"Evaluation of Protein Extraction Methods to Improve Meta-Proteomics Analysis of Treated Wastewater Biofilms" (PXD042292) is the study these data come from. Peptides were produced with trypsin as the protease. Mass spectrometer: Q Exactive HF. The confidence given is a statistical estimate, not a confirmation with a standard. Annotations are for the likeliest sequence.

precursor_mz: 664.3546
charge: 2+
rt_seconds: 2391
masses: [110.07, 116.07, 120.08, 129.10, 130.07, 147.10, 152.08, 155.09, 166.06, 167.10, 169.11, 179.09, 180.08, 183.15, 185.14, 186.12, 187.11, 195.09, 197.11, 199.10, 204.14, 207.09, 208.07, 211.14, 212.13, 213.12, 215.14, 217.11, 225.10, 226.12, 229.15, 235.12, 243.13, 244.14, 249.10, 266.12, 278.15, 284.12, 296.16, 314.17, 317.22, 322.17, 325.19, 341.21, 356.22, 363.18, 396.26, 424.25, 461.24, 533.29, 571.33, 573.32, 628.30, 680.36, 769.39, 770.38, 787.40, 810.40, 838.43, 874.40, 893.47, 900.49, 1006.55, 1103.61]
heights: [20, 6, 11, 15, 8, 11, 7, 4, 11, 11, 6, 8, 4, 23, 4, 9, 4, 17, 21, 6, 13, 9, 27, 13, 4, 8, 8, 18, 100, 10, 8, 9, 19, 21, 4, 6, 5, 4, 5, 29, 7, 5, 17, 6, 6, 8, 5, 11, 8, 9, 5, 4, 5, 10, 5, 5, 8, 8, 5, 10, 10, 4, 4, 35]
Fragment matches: 317.22 -> y3 +IGK; 533.29 -> y5 +SE; 680.36 -> y6 +F; 893.47 -> y8 +NV; 1006.55 -> y9 +I; 1103.61 -> y10 +P; 225.10 -> b2 +SH; 186.12 -> y2-H2O; 325.19 -> internal-PIN; 571.33 -> internal-PINVF; 110.07 -> immonium H; 120.08 -> immonium F
Interpretation: SHPINVFSEIGK
Estimated confidence: near certain
Mods: none
Formula: C60H94N16O18
Calculated mass: 1326.6932 Da
Mass error: +1.1 ppm
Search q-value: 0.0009
Order not shown by the fragments: S1-H2, N5-V6, S8-E9, I10-K12